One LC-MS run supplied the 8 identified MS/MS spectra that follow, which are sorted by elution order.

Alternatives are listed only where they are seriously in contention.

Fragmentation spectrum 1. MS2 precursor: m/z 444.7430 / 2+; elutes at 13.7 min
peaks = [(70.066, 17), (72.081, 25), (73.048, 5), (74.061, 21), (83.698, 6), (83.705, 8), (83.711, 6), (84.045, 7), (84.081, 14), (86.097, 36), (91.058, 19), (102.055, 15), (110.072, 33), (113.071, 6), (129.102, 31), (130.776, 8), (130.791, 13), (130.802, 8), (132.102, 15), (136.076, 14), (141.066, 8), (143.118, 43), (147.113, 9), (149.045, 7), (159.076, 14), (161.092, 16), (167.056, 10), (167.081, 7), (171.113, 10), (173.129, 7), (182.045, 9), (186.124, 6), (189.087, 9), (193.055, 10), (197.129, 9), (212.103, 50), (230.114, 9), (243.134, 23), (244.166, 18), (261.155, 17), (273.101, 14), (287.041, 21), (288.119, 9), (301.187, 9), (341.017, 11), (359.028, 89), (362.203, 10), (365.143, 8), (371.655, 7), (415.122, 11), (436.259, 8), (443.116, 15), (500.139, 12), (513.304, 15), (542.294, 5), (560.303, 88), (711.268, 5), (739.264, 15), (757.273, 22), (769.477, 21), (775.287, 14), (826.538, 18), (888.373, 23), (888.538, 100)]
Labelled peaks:
immonium P	70.066
immonium V	72.081
immonium T	74.061
immonium Q-NH3	84.045
immonium K-NH3	84.081
y1-H2O	129.102
b2-H2O	141.066
y1	147.113
b2	159.076
b3-H2O	212.103
b3	230.114
y3	362.203
y5-H2O	542.294
y5	560.303
Sequence: GTAVPTSQK
Confidence: confident, 99%
PTMs: none
Molecular formula: C37H65N11O14
Mass error: +0.2 ppm
Intensity explained: 27%

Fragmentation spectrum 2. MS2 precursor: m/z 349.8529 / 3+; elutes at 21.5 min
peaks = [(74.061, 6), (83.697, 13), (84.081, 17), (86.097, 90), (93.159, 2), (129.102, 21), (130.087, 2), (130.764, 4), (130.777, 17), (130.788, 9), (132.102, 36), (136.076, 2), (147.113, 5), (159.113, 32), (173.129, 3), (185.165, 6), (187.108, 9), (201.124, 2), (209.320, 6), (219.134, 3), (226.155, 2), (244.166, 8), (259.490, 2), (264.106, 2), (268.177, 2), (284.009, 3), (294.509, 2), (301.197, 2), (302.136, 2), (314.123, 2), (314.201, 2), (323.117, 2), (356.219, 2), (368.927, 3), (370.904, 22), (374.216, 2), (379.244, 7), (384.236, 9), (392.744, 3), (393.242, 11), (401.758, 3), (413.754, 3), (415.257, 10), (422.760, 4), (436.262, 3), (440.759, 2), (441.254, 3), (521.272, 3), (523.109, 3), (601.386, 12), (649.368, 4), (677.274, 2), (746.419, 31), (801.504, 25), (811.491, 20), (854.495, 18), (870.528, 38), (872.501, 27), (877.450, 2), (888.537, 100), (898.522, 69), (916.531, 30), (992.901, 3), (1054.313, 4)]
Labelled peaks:
y1++	74.061
immonium K-NH3	84.081
y1-H2O	129.102
y1-NH3	130.087
immonium Y	136.076
y1	147.113
a2	159.113
b2	187.108
y2-H2O	226.155
y2	244.166
b3	302.136
y4	521.272
y5	649.368
y6	746.419
Sequence: SVDPKNYPK
Confidence: probable, 90%
PTMs: none
Molecular formula: C47H74N12O15
Mass error: -2.7 ppm
Intensity explained: 18%

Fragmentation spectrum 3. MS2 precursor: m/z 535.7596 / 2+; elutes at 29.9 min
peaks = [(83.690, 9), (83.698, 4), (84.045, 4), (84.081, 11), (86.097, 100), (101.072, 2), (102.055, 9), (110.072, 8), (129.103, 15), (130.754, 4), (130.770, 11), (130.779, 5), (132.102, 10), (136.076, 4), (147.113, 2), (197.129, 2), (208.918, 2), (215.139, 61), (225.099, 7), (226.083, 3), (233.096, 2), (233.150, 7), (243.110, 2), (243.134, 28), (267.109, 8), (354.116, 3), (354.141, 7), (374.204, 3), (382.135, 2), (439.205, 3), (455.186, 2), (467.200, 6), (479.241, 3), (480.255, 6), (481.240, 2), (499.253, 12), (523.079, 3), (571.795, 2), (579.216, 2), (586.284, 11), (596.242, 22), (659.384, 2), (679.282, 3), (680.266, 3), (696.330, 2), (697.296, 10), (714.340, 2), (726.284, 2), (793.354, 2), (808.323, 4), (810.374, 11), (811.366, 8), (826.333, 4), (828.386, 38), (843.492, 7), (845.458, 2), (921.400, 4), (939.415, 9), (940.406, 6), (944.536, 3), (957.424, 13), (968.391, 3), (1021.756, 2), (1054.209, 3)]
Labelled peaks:
immonium E-H2O	84.045
immonium L/I	86.097
immonium Q	101.072
immonium E	102.055
immonium H	110.072
y1	132.102
a2	215.139
internal SH	225.099
y2	233.150
internal NQ	243.110
b2	243.134
internal HE	267.109
internal SHE	354.141
internal SHET	455.186
internal NQSH	467.200
y4-H2O	481.240
y4	499.253
y5	586.284
y6-H2O	696.330
y6	714.340
y7-H2O	810.374
y7-NH3	811.366
y7	828.386
b8-H2O	921.400
b8	939.415
y8-NH3	940.406
y8	957.424
Sequence: LENQSHETL
Confidence: confident, 99%
PTMs: none
Molecular formula: C44H71N13O18
Mass error: +0.6 ppm
Intensity explained: 69%

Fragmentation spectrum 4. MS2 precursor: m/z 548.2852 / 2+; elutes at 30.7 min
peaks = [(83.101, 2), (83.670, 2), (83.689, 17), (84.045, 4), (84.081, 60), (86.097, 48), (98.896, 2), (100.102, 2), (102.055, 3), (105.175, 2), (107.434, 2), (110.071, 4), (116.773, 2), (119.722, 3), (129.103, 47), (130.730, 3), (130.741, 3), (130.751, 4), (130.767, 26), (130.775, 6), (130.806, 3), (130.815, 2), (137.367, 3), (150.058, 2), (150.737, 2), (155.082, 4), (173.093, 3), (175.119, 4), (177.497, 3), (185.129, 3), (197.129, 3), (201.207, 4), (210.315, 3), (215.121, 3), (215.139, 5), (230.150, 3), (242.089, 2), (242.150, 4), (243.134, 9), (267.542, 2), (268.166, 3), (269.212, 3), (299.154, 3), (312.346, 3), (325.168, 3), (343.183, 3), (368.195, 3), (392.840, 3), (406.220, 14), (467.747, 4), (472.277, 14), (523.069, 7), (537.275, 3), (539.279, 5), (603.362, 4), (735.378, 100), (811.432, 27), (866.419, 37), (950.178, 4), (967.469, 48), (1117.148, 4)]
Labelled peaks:
immonium K-NH3	84.081
y1	175.119
b2	230.150
b3-H2O	343.183
y6++	368.195
y4	537.275
parent-H2O++	539.279
y6	735.378
y7	866.419
y8	967.469
Sequence: KTMPTTFNR
Confidence: confident, 99%
PTMs: none
Molecular formula: C47H78N14O14S
Mass error: +1.4 ppm
Intensity explained: 44%

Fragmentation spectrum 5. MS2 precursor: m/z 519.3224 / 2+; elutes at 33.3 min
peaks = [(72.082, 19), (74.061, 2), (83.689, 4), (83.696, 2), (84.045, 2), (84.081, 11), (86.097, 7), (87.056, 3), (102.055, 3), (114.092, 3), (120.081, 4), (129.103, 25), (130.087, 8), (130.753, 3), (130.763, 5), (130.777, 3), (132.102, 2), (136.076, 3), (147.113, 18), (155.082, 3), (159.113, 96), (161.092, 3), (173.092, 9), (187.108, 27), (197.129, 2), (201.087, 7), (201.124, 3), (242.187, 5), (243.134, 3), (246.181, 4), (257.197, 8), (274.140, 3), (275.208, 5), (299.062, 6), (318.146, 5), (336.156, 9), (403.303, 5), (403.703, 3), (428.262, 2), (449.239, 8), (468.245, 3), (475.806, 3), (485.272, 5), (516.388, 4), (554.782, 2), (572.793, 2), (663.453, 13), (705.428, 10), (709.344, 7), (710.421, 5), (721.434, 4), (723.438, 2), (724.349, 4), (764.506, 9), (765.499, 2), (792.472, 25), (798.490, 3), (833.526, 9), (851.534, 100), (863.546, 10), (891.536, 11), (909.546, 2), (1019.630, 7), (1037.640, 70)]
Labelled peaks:
immonium V	72.082
immonium T	74.061
immonium K-NH3	84.081
immonium L/I	86.097
immonium F	120.081
y1-H2O	129.103
y1-NH3	130.087
y1	147.113
a2	159.113
b2	187.108
internal LK	242.187
y2-H2O	257.197
b3	274.140
y2	275.208
internal STF-H2O	318.146
internal STF	336.156
y3	403.303
internal STFL	449.239
y8++	475.806
y4	516.388
y5	663.453
y6	764.506
y7-H2O	833.526
y7	851.534
b8	891.536
parent	1037.640
Sequence: SVSTFLKKK
Confidence: confident, 99%
PTMs: none
Molecular formula: C48H84N12O13
Mass error: +2.1 ppm
Intensity explained: 74%

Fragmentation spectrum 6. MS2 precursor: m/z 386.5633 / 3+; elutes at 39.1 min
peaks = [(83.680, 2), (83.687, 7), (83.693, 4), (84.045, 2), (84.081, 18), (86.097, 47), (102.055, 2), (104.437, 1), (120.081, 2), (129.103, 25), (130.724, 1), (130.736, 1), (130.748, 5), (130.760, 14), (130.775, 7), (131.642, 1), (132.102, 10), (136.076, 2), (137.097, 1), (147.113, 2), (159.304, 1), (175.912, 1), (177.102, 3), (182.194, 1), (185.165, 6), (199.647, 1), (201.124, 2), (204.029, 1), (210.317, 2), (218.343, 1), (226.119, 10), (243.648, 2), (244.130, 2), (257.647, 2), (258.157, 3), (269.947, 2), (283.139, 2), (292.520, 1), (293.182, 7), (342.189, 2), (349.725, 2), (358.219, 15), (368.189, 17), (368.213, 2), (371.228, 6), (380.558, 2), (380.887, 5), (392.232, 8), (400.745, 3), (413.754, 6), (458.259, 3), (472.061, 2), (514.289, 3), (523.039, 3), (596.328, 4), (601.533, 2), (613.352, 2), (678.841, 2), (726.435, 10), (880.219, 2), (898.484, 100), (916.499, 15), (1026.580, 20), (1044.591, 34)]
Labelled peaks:
immonium K-NH3	84.081
immonium L/I	86.097
y1	132.102
internal DK	244.130
b4++	257.647
parent-H2O+++	380.558
parent-NH3+++	380.887
b7++	392.232
b4	514.289
b5-NH3	596.328
b5	613.352
b6	726.435
b8	898.484
b9	1026.580
Sequence: RRSNVLGDKL
Confidence: confident, 99%
PTMs: none
Molecular formula: C48H88N18O15
Mass error: +0.4 ppm
Intensity explained: 49%

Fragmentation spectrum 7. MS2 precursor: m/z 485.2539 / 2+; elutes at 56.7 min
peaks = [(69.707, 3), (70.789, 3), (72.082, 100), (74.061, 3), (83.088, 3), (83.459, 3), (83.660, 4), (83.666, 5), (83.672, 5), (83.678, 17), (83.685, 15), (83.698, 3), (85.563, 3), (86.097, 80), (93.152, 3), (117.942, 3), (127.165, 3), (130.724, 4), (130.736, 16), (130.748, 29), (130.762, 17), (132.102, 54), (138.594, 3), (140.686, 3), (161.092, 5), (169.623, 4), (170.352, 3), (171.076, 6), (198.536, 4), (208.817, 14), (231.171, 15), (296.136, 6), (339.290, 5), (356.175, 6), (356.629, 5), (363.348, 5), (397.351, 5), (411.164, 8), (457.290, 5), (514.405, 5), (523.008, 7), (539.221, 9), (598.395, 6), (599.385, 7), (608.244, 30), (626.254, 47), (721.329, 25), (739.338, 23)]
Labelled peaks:
immonium V	72.082
immonium L/I	86.097
y1	132.102
y2	231.171
b3	296.136
b4	411.164
b5	539.221
b6-H2O	608.244
b6	626.254
b7-H2O	721.329
b7	739.338
Sequence: SAHDQSLVL
Confidence: confident, 99%
PTMs: none
Molecular formula: C41H68N12O15
Mass error: +0.6 ppm
Intensity explained: 63%

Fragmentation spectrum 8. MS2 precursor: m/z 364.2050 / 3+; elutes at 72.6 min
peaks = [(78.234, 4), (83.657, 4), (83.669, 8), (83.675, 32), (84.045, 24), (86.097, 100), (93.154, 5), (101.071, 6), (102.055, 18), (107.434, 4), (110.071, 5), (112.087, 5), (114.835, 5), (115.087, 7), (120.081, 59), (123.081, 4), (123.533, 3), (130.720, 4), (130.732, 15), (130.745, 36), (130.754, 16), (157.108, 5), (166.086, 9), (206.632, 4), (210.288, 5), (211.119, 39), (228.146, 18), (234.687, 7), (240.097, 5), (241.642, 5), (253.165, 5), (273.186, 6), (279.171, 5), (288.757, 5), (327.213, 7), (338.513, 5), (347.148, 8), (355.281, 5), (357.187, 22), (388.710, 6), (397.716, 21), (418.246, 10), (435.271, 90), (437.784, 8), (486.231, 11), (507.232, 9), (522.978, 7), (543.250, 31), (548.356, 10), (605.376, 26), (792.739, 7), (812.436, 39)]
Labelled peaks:
immonium E-H2O	84.045
immonium L/I	86.097
immonium E	102.055
immonium R-NH3	112.087
immonium F	120.081
y1	166.086
b2-NH3	211.119
b2	228.146
y2	279.171
internal GIR	327.213
b3	357.187
b7-H2O++	397.716
y3-NH3	418.246
y3	435.271
b4	486.231
b5	543.250
y4	548.356
y5	605.376
b7	812.436
Sequence: AREEGIRLF
Confidence: confident, 99%
PTMs: none
Molecular formula: C48H79N15O14
Mass error: +0.1 ppm
Intensity explained: 67%

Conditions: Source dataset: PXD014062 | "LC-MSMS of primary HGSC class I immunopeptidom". The specimen is from Homo sapiens. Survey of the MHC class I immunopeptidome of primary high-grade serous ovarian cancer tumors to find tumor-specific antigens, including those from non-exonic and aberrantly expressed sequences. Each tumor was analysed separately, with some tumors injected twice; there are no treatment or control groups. Tumor homogenized in CHAPS lysis buffer; MHC class I peptides immunoprecipitated with W6/32 antibody beads, dried; nano-LC C18 56-min gradient on Q Exactive HF, data-dependent top-20 MS/MS. Sample conditions: material: ovarian tumor tissue; clinical group: high-grade serous ovarian carcinoma; extract: MHC class I immunoprecipitated peptides (W6/32). The spectra come from peptides that were not subjected to protease digestion. The spectra were recorded on Q Exactive HF.